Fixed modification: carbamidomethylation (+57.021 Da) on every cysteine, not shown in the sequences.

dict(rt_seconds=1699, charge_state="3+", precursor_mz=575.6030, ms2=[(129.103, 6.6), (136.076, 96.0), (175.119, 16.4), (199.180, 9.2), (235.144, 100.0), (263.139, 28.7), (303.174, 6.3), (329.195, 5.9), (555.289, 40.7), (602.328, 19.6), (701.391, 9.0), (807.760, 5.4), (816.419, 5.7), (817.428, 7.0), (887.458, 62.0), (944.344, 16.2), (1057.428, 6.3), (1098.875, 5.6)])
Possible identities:
#1 M(+15.99)QHATDDELLPEGPR, fairly high
Chemical formula: C71H113N21O27S | Theoretical neutral mass: 1723.7835 Da | Bond coverage: 5 of 14 | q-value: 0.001 | Measured neutral mass: 1723.787 Da
Assigned peaks:
175.119  y1
329.195  y3
555.289  y5
944.344  b8
1057.428  b9

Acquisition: The sample was obtained from Microbacterium sp. Experimental condition: strain: HG3. Protein cleavage by trypsin. Spectra from Q Exactive HF.